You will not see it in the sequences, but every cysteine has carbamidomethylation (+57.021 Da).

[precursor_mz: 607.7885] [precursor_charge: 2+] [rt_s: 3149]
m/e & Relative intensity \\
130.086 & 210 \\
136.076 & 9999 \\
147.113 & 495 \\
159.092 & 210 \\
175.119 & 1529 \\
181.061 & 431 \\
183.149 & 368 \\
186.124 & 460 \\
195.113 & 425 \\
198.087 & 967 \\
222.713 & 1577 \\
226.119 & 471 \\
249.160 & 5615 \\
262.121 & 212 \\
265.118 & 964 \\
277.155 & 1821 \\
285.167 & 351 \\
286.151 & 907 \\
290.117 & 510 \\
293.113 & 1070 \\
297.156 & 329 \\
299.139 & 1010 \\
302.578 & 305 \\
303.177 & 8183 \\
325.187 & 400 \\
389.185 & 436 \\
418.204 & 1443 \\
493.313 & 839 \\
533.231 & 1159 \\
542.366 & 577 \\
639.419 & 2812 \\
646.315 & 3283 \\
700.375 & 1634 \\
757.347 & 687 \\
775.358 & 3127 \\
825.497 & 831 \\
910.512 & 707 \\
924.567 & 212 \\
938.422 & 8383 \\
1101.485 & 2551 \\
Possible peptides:
1) IYYELDDQR - high, 99%
Mods: none
Molecular formula: C54H79N13O19
Monoisotopic mass: 1213.5615 Da
Precursor mass error: +0.8 ppm
Share of listed intensity explained: 76%
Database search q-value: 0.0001
From protein: 2-oxoglutarate dehydrogenase, mitochondrial (KK1_027441, A0A151S7H9)
Protein positions: 823-831
Protein's organism: Cajanus cajan
Neutral mass: 1213.562 Da
Residues whose order the peaks leave open: none
Fragment assignments: 136.076 [Y immonium], 175.119 [y1], 249.160 [a2], 265.118 [int. YE-CO], 277.155 [b2], 285.167 [y2-H2O], 286.151 [y2-NH3], 293.113 [int. YE], 303.177 [y2], 418.204 [y3], 533.231 [y4], 646.315 [y5], 757.347 [y6-H2O], 775.358 [y6], 938.422 [y7], 1101.485 [y8]

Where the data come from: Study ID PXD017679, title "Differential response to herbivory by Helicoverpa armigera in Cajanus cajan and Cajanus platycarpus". The sample was prepared from Cajanus cajan. The sample: material: leaf. Digestion of the proteins employed trypsin. Acquired on Q Exactive HF.